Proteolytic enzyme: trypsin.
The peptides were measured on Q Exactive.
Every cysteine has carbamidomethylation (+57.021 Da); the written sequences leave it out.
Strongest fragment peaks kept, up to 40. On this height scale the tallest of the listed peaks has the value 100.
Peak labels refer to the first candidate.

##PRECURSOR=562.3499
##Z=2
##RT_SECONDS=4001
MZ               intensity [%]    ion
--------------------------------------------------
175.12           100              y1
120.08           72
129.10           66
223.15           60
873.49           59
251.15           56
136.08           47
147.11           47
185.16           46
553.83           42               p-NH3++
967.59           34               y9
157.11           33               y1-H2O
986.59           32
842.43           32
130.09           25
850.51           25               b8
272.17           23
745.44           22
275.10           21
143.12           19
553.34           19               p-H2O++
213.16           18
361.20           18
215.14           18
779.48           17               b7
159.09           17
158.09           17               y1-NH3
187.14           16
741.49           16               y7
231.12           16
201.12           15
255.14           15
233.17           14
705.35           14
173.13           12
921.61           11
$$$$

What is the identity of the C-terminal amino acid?
Arginine, R.

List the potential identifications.
RPELVLAAVR (0.99)

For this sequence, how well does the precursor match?
Compared with the calculated m/z (562.3509), the error amounts to -1.8 ppm.

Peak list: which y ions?
y1, y7 and y9.